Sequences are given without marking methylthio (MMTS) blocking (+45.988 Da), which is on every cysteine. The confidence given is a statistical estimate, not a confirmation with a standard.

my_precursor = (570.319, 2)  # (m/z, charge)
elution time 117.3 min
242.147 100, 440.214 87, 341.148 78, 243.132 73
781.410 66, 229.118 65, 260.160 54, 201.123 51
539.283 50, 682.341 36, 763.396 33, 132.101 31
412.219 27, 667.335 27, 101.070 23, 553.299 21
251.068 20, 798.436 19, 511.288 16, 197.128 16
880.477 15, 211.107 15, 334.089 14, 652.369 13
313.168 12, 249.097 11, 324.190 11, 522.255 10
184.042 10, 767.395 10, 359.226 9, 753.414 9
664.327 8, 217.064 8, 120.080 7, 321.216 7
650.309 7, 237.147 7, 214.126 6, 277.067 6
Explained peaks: 101.070 [immonium Q]; 132.101 [y1]; 201.123 [a2]; 211.107 [b2-H2O]; 229.118 [b2]; 243.132 [y2-NH3]; 260.160 [y2]; 324.190 [b3-H2O]; 341.148 [PEN internal]; 359.226 [y3]; 440.214 [PENV internal]; 539.283 [PENVV internal]; 664.327 [b6-H2O]; 667.335 [PENVVQ internal]; 682.341 [b6]; 753.414 [a7]; 763.396 [b7-H2O]; 781.410 [b7]; 798.436 [y7]; 880.477 [b8]
Putative peptide: EVLPENVVQL
Estimated probability: 0.99
Runners-up: nothing close
Calculated monoisotopic mass: 1138.6234 Da
Explained intensity: 70%
Cleavages seen: 6 of 9
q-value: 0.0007
Order not fixed by the main ion series: E1-V2, P4-N6

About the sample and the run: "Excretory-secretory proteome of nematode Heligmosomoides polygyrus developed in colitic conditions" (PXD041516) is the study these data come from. Sampled organism(s): Heligmosomoides polygyrus bakeri. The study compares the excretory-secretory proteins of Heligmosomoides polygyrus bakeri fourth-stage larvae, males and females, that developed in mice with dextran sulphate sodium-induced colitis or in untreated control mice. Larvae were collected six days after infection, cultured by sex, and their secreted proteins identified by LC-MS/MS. L4 larvae collected 6 days post infection, cultured in vitro by sex; excretory-secretory proteins trypsin digested; LC-MS/MS on LTQ Orbitrap Elite (HCD); Mascot search against NCBInr Nematoda. Conditions of this sample: material: excretory-secretory products; time: L4 stage (6 days post infection). enzyme=trypsin. For these measurements the instrument was LTQ Orbitrap Elite.